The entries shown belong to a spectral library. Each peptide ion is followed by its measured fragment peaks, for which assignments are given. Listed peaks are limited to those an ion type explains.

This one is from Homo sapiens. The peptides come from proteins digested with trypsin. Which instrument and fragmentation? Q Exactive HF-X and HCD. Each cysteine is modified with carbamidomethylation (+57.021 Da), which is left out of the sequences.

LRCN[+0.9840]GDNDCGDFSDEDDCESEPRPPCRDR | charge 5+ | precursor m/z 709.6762
120.081; 85 [F immonium]
133.043; 24 [C(cam) immonium]
175.119; 46 [y1]
235.108; 18 [int. FS]
253.164; 19 [b2-NH3]
333.085; 17 [int. CN[+0.9840]G]
473.691; 34 [b8 2+]
518.266; 22 [y8-H2O 2+]
520.233; 12 [y12 3+]
520.565; 15 [y12 3+ isotope]
527.269; 27 [y8 2+]
545.249; 18 [b4]
596.919; 16 [y14 3+]
626.807; 12 [y10-NH3 2+]
635.307; 14 [y10 2+]
639.725; 20 [b11 2+]
639.927; 31 [y15 3+]
678.273; 45 [y16 3+]
707.288; 100 [y17 3+]
717.298; 20 [b6]
756.308; 56 [y18 3+]
770.839; 14 [y12-H2O 2+]
779.842; 13 [y12 2+]
794.651; 17 [y19 3+]
813.655; 48 [y20 3+]
828.349; 12 [y13-H2O 2+]
837.370; 14 [y13 2+]
867.007; 12 [y21 3+]
946.370; 33 [b8]
950.389; 12 [y15-H2O 2+]
1051.909; 14 [y17-NH3 2+]
1060.434; 12 [y17 2+]
P(correct): 0.98

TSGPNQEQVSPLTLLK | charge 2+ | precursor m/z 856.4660
129.102; 48 [y1-H2O]
684.468; 48 [y6]
733.926; 60 [y13 2+]
762.418; 58 [y14 2+]
771.496; 100 [y7]
870.562; 62 [y8]
998.626; 65 [y9]
1127.658; 87 [y10]
1238.595; 97 [b12]
P(correct): 0.99

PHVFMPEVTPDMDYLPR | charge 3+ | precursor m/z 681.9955
120.081; 14 [F immonium]
136.075; 16 [Y immonium]
213.087; 18 [int. PD]
227.102; 15 [int. PE]
235.118; 30 [b2]
255.145; 13 [y2-NH3]
272.169; 17 [y2]
503.734; 53 [y8 2+]
548.318; 45 [y4]
612.299; 50 [b5]
663.347; 17 [y5]
794.379; 42 [y6]
838.383; 44 [b7]
909.418; 33 [y7]
937.460; 19 [b8]
1006.461; 100 [y8]
P(correct): 0.99